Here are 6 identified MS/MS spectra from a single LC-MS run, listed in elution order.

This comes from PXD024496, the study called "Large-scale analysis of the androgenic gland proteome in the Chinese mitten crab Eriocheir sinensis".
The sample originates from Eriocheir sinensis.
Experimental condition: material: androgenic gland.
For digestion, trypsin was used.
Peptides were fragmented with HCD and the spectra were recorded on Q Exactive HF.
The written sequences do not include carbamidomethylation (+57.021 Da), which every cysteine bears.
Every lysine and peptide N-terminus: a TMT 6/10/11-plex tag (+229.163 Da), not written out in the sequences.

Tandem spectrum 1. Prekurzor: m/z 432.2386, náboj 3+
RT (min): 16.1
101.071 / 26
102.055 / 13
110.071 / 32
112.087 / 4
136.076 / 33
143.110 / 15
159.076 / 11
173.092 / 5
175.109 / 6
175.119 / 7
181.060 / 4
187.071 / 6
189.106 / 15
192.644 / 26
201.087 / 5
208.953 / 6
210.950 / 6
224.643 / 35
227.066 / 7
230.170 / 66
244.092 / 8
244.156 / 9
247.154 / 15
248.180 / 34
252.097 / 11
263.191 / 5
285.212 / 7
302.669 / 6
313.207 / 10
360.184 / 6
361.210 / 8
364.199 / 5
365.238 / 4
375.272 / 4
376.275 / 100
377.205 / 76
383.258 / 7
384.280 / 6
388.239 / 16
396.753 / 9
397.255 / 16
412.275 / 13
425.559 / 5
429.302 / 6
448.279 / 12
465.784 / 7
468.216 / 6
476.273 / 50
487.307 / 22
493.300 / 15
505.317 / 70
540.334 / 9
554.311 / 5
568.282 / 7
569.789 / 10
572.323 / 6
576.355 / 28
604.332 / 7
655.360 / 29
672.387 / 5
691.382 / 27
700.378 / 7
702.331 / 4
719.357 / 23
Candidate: M[Oxidation]VQDAEK
Reliability: confident, 99%
Order not shown by the fragments: none
What each peak is:
101.071 / 26 <imm(Q)>
102.055 / 13 <imm(E)>
110.071 / 32 <n/a>
112.087 / 4 <n/a>
136.076 / 33 <n/a>
143.110 / 15 <n/a>
159.076 / 11 <int(DA-28)>
173.092 / 5 <int(AE-28)>
175.109 / 6 <n/a>
175.119 / 7 <n/a>
181.060 / 4 <n/a>
187.071 / 6 <int(DA)>
189.106 / 15 <n/a>
192.644 / 26 <n/a>
201.087 / 5 <int(AE)>
208.953 / 6 <n/a>
210.950 / 6 <n/a>
224.643 / 35 <n/a>
227.066 / 7 <n/a>
230.170 / 66 <intact tag>
244.092 / 8 <int(QD)>
244.156 / 9 <y2-18^2>
247.154 / 15 <n/a>
248.180 / 34 <n/a>
252.097 / 11 <n/a>
263.191 / 5 <n/a>
285.212 / 7 <n/a>
302.669 / 6 <n/a>
313.207 / 10 <n/a>
360.184 / 6 <n/a>
361.210 / 8 <n/a>
364.199 / 5 <n/a>
365.238 / 4 <n/a>
375.272 / 4 <n/a>
376.275 / 100 <y1>
377.205 / 76 <b1>
383.258 / 7 <n/a>
384.280 / 6 <n/a>
388.239 / 16 <n/a>
396.753 / 9 <n/a>
397.255 / 16 <n/a>
412.275 / 13 <b2-64>
425.559 / 5 <n/a>
429.302 / 6 <n/a>
448.279 / 12 <a2>
465.784 / 7 <n/a>
468.216 / 6 <n/a>
476.273 / 50 <b2>
487.307 / 22 <y2-18>
493.300 / 15 <n/a>
505.317 / 70 <y2>
540.334 / 9 <b3-64>
554.311 / 5 <n/a>
568.282 / 7 <n/a>
569.789 / 10 <n/a>
572.323 / 6 <n/a>
576.355 / 28 <y3>
604.332 / 7 <b3>
655.360 / 29 <b4-64>
672.387 / 5 <n/a>
691.382 / 27 <y4>
700.378 / 7 <n/a>
702.331 / 4 <b4-17>
719.357 / 23 <b4>

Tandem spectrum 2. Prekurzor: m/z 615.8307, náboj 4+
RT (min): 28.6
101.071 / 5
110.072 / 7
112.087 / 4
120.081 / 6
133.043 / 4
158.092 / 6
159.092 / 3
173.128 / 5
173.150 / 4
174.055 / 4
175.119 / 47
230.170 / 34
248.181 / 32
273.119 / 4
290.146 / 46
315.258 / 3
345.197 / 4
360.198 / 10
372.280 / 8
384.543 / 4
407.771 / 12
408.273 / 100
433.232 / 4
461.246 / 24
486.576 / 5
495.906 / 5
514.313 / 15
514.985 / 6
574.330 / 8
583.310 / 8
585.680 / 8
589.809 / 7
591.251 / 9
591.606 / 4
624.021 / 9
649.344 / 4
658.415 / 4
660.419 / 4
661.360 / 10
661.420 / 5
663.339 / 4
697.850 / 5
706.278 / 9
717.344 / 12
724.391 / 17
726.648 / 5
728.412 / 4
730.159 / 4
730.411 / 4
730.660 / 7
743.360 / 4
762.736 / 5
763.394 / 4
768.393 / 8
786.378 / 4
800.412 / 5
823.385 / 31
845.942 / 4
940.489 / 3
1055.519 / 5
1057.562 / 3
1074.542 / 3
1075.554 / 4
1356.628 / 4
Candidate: IKDPDASKPDDWDDR
Reliability: probable, 85%
Order not shown by the fragments: I1-D3, P4-D5, A6-K8, P9-D10, W12-D13
What each peak is:
101.071 / 5 <n/a>
110.072 / 7 <n/a>
112.087 / 4 <imm(R-17)>
120.081 / 6 <n/a>
133.043 / 4 <n/a>
158.092 / 6 <y1-17>
159.092 / 3 <imm(W)>
173.128 / 5 <n/a>
173.150 / 4 <n/a>
174.055 / 4 <n/a>
175.119 / 47 <y1>
230.170 / 34 <intact tag>
248.181 / 32 <n/a>
273.119 / 4 <y2-17>
290.146 / 46 <y2>
315.258 / 3 <a1>
345.197 / 4 <n/a>
360.198 / 10 <n/a>
372.280 / 8 <n/a>
384.543 / 4 <n/a>
407.771 / 12 <n/a>
408.273 / 100 <b3^2>
433.232 / 4 <n/a>
461.246 / 24 <n/a>
486.576 / 5 <n/a>
495.906 / 5 <n/a>
514.313 / 15 <b5^2>
514.985 / 6 <b8^3>
574.330 / 8 <n/a>
583.310 / 8 <n/a>
585.680 / 8 <b10^3>
589.809 / 7 <n/a>
591.251 / 9 <y4>
591.606 / 4 <n/a>
624.021 / 9 <b11^3>
649.344 / 4 <n/a>
658.415 / 4 <n/a>
660.419 / 4 <n/a>
661.360 / 10 <n/a>
661.420 / 5 <n/a>
663.339 / 4 <n/a>
697.850 / 5 <n/a>
706.278 / 9 <y5>
717.344 / 12 <y10^2>
724.391 / 17 <b13^3>
726.648 / 5 <n/a>
728.412 / 4 <int(PDASK)>
730.159 / 4 <n/a>
730.411 / 4 <n/a>
730.660 / 7 <n/a>
743.360 / 4 <n/a>
762.736 / 5 <b14^3>
763.394 / 4 <n/a>
768.393 / 8 <n/a>
786.378 / 4 <n/a>
800.412 / 5 <n/a>
823.385 / 31 <y12^2>
845.942 / 4 <n/a>
940.489 / 3 <n/a>
1055.519 / 5 <n/a>
1057.562 / 3 <n/a>
1074.542 / 3 <n/a>
1075.554 / 4 <n/a>
1356.628 / 4 <n/a>

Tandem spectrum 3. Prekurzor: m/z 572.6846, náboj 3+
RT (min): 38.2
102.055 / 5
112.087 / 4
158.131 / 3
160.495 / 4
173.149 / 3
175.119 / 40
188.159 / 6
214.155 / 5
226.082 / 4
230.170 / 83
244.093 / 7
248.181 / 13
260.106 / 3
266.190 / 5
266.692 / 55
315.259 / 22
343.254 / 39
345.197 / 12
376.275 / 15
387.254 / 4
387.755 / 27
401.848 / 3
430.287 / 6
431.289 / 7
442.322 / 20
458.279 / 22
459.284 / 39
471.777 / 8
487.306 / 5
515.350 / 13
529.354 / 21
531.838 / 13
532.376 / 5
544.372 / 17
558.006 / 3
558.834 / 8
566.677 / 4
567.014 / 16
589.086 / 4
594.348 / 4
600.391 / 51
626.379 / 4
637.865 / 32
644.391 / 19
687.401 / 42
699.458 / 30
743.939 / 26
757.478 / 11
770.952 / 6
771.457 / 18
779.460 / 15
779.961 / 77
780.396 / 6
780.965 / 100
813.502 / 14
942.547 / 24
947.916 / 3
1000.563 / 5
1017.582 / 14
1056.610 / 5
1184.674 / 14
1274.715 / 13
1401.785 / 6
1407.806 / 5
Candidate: LVSAVNEIEKR
Reliability: confident, 99%
Order not shown by the fragments: I8-E9
What each peak is:
102.055 / 5 <imm(E)>
112.087 / 4 <imm(R-17)>
158.131 / 3 <n/a>
160.495 / 4 <n/a>
173.149 / 3 <n/a>
175.119 / 40 <y1>
188.159 / 6 <n/a>
214.155 / 5 <n/a>
226.082 / 4 <int(NE-18)>
230.170 / 83 <intact tag>
244.093 / 7 <int(NE)>
248.181 / 13 <n/a>
260.106 / 3 <n/a>
266.190 / 5 <n/a>
266.692 / 55 <y2^2>
315.259 / 22 <a1>
343.254 / 39 <b1>
345.197 / 12 <n/a>
376.275 / 15 <n/a>
387.254 / 4 <n/a>
387.755 / 27 <y4^2>
401.848 / 3 <n/a>
430.287 / 6 <n/a>
431.289 / 7 <n/a>
442.322 / 20 <b2>
458.279 / 22 <n/a>
459.284 / 39 <n/a>
471.777 / 8 <n/a>
487.306 / 5 <int(EK)>
515.350 / 13 <y2-17>
529.354 / 21 <b3>
531.838 / 13 <n/a>
532.376 / 5 <y2>
544.372 / 17 <n/a>
558.006 / 3 <n/a>
558.834 / 8 <y7^2>
566.677 / 4 <parent-18^3>
567.014 / 16 <parent-17^3>
589.086 / 4 <n/a>
594.348 / 4 <y8^2>
600.391 / 51 <b4>
626.379 / 4 <n/a>
637.865 / 32 <y9^2>
644.391 / 19 <y3-17>
687.401 / 42 <y10^2>
699.458 / 30 <b5>
743.939 / 26 <n/a>
757.478 / 11 <y4-17>
770.952 / 6 <n/a>
771.457 / 18 <n/a>
779.460 / 15 <n/a>
779.961 / 77 <n/a>
780.396 / 6 <n/a>
780.965 / 100 <n/a>
813.502 / 14 <b6>
942.547 / 24 <b7>
947.916 / 3 <n/a>
1000.563 / 5 <y6-17>
1017.582 / 14 <y6>
1056.610 / 5 <n/a>
1184.674 / 14 <b9>
1274.715 / 13 <y9>
1401.785 / 6 <n/a>
1407.806 / 5 <n/a>

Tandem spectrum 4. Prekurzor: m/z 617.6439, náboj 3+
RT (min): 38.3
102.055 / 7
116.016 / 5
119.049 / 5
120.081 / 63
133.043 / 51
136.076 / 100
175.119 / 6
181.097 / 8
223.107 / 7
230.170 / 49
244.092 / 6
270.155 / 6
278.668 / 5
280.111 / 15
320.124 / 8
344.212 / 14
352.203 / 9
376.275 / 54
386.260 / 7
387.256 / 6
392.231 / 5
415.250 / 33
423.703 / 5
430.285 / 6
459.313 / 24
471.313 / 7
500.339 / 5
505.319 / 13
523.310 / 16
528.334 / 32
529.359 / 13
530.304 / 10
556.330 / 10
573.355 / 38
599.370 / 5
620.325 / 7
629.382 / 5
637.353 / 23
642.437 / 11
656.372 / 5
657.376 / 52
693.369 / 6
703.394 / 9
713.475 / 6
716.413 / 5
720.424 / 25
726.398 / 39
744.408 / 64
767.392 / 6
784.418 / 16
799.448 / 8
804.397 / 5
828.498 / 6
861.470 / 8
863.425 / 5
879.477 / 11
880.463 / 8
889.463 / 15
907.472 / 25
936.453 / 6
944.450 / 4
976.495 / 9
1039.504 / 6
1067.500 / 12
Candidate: NALESYCFNM[Oxidation]K
Reliability: confident, 99%
Order not shown by the fragments: none
What each peak is:
102.055 / 7 <imm(E)>
116.016 / 5 <n/a>
119.049 / 5 <n/a>
120.081 / 63 <imm(F)>
133.043 / 51 <imm(C(cam))>
136.076 / 100 <imm(Y)>
175.119 / 6 <n/a>
181.097 / 8 <n/a>
223.107 / 7 <n/a>
230.170 / 49 <intact tag>
244.092 / 6 <n/a>
270.155 / 6 <n/a>
278.668 / 5 <n/a>
280.111 / 15 <n/a>
320.124 / 8 <n/a>
344.212 / 14 <b1>
352.203 / 9 <n/a>
376.275 / 54 <y1>
386.260 / 7 <n/a>
387.256 / 6 <a2>
392.231 / 5 <n/a>
415.250 / 33 <b2>
423.703 / 5 <n/a>
430.285 / 6 <n/a>
459.313 / 24 <y2-64>
471.313 / 7 <n/a>
500.339 / 5 <a3>
505.319 / 13 <n/a>
523.310 / 16 <y2>
528.334 / 32 <b3>
529.359 / 13 <n/a>
530.304 / 10 <n/a>
556.330 / 10 <n/a>
573.355 / 38 <y3-64>
599.370 / 5 <n/a>
620.325 / 7 <y3-17>
629.382 / 5 <a4>
637.353 / 23 <y3>
642.437 / 11 <n/a>
656.372 / 5 <n/a>
657.376 / 52 <b4>
693.369 / 6 <n/a>
703.394 / 9 <n/a>
713.475 / 6 <n/a>
716.413 / 5 <a5>
720.424 / 25 <y4-64>
726.398 / 39 <b5-18>
744.408 / 64 <b5>
767.392 / 6 <y4-17>
784.418 / 16 <y4>
799.448 / 8 <n/a>
804.397 / 5 <n/a>
828.498 / 6 <n/a>
861.470 / 8 <n/a>
863.425 / 5 <n/a>
879.477 / 11 <a6>
880.463 / 8 <n/a>
889.463 / 15 <b6-18>
907.472 / 25 <b6>
936.453 / 6 <n/a>
944.450 / 4 <y5>
976.495 / 9 <n/a>
1039.504 / 6 <a7>
1067.500 / 12 <b7>

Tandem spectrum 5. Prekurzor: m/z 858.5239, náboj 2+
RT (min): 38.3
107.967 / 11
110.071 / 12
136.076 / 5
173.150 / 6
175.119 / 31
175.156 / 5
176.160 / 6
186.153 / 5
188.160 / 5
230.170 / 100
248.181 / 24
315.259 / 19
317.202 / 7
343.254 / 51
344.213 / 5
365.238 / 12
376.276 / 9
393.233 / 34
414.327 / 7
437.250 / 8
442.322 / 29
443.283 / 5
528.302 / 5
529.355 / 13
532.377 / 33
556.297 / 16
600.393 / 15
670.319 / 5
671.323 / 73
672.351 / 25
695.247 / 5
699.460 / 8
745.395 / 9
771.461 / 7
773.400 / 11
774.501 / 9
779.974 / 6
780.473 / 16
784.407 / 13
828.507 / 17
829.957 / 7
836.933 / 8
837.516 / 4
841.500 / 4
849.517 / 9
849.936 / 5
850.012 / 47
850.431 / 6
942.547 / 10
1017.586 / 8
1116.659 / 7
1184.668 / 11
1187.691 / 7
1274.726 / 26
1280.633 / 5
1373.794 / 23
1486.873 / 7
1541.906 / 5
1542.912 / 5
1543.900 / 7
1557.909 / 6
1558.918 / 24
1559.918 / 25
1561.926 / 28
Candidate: LVSAVNEIEKR
Reliability: confident, 99%
Order not shown by the fragments: N6-E7, I8-E9
What each peak is:
107.967 / 11 <n/a>
110.071 / 12 <n/a>
136.076 / 5 <n/a>
173.150 / 6 <n/a>
175.119 / 31 <y1>
175.156 / 5 <n/a>
176.160 / 6 <n/a>
186.153 / 5 <n/a>
188.160 / 5 <n/a>
230.170 / 100 <intact tag>
248.181 / 24 <n/a>
315.259 / 19 <a1>
317.202 / 7 <n/a>
343.254 / 51 <b1>
344.213 / 5 <n/a>
365.238 / 12 <n/a>
376.276 / 9 <n/a>
393.233 / 34 <n/a>
414.327 / 7 <a2>
437.250 / 8 <n/a>
442.322 / 29 <b2>
443.283 / 5 <n/a>
528.302 / 5 <n/a>
529.355 / 13 <b3>
532.377 / 33 <y2>
556.297 / 16 <n/a>
600.393 / 15 <b4>
670.319 / 5 <n/a>
671.323 / 73 <n/a>
672.351 / 25 <n/a>
695.247 / 5 <n/a>
699.460 / 8 <b5>
745.395 / 9 <n/a>
771.461 / 7 <b10^2>
773.400 / 11 <n/a>
774.501 / 9 <y4>
779.974 / 6 <n/a>
780.473 / 16 <n/a>
784.407 / 13 <n/a>
828.507 / 17 <n/a>
829.957 / 7 <n/a>
836.933 / 8 <n/a>
837.516 / 4 <n/a>
841.500 / 4 <n/a>
849.517 / 9 <parent-18^2>
849.936 / 5 <n/a>
850.012 / 47 <parent-17^2>
850.431 / 6 <n/a>
942.547 / 10 <b7>
1017.586 / 8 <y6>
1116.659 / 7 <y7>
1184.668 / 11 <b9>
1187.691 / 7 <y8>
1274.726 / 26 <y9>
1280.633 / 5 <n/a>
1373.794 / 23 <y10>
1486.873 / 7 <n/a>
1541.906 / 5 <n/a>
1542.912 / 5 <n/a>
1543.900 / 7 <n/a>
1557.909 / 6 <n/a>
1558.918 / 24 <n/a>
1559.918 / 25 <n/a>
1561.926 / 28 <n/a>

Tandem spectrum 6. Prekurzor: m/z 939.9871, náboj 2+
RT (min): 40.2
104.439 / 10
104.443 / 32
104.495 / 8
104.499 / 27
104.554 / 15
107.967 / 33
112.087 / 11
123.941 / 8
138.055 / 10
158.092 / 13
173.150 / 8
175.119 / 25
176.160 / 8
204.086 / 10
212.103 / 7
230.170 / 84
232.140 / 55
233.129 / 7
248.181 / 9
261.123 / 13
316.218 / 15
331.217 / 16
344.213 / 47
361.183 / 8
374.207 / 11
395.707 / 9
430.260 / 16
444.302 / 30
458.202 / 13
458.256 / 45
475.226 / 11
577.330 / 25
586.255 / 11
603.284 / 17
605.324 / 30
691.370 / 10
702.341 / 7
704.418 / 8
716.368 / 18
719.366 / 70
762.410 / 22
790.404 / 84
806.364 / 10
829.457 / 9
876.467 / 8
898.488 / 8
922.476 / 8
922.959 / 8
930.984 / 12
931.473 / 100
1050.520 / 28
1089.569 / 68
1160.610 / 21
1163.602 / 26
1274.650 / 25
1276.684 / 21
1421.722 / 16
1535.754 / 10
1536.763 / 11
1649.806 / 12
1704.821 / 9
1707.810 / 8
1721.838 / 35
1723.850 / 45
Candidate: NNFNAPYLIQNEGR
Reliability: confident, 99%
Order not shown by the fragments: P6-Y7
What each peak is:
104.439 / 10 <n/a>
104.443 / 32 <n/a>
104.495 / 8 <n/a>
104.499 / 27 <n/a>
104.554 / 15 <n/a>
107.967 / 33 <n/a>
112.087 / 11 <imm(R-17)>
123.941 / 8 <n/a>
138.055 / 10 <n/a>
158.092 / 13 <y1-17>
173.150 / 8 <n/a>
175.119 / 25 <y1>
176.160 / 8 <n/a>
204.086 / 10 <n/a>
212.103 / 7 <n/a>
230.170 / 84 <intact tag>
232.140 / 55 <y2>
233.129 / 7 <int(PY-28)>
248.181 / 9 <n/a>
261.123 / 13 <int(PY)>
316.218 / 15 <a1>
331.217 / 16 <n/a>
344.213 / 47 <b1>
361.183 / 8 <y3>
374.207 / 11 <int(PYL)>
395.707 / 9 <n/a>
430.260 / 16 <a2>
444.302 / 30 <n/a>
458.202 / 13 <y4-17>
458.256 / 45 <b2>
475.226 / 11 <y4>
577.330 / 25 <a3>
586.255 / 11 <y5-17>
603.284 / 17 <y5>
605.324 / 30 <b3>
691.370 / 10 <a4>
702.341 / 7 <b4-17>
704.418 / 8 <n/a>
716.368 / 18 <y6>
719.366 / 70 <b4>
762.410 / 22 <a5>
790.404 / 84 <b5>
806.364 / 10 <n/a>
829.457 / 9 <y7>
876.467 / 8 <n/a>
898.488 / 8 <n/a>
922.476 / 8 <n/a>
922.959 / 8 <n/a>
930.984 / 12 <parent-18^2>
931.473 / 100 <parent-17^2>
1050.520 / 28 <b7>
1089.569 / 68 <y9>
1160.610 / 21 <y10>
1163.602 / 26 <b8>
1274.650 / 25 <y11>
1276.684 / 21 <b9>
1421.722 / 16 <y12>
1535.754 / 10 <y13>
1536.763 / 11 <y13+i>
1649.806 / 12 <n/a>
1704.821 / 9 <n/a>
1707.810 / 8 <n/a>
1721.838 / 35 <n/a>
1723.850 / 45 <n/a>